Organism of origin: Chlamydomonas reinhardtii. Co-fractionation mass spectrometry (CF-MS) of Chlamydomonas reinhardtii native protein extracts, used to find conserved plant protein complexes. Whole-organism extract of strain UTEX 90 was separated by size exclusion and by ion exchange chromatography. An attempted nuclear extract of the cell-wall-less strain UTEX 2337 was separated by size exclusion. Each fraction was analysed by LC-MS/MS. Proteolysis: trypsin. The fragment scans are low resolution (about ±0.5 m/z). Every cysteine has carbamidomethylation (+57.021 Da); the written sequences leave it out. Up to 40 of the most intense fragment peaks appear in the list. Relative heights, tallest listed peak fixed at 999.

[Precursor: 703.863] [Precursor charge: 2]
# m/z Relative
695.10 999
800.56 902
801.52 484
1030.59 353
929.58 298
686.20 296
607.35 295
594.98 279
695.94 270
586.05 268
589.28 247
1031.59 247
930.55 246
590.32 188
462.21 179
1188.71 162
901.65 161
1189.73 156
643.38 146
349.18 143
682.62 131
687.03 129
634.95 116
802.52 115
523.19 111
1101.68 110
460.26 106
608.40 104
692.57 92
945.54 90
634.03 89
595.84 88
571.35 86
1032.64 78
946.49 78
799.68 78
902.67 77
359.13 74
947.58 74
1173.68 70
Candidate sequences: {"FASATEPLQIDSK": "confident, 99%"}
Formula: C62H99N15O22
Calculated mass: 1405.7089 Da
Intensity explained: 66%
Cleavages seen: 8 of 12
Protein's organism: Chlamydomonas reinhardtii
Fragment matches: prec-H2O²⁺ 695.10; y7 800.56; y7 M+1 801.52; y9 1030.59; y8 929.58; b6 607.35; y11²⁺ 594.98; y11-H2O²⁺ 586.05; b6-H2O 589.28; y9 M+1 1031.59; y4 462.21; y11 1188.71; y3 349.18; y10 1101.68; b5-H2O 460.26; b6 M+1 608.40; b9 945.54; b4-H2O 359.13; b11 1173.68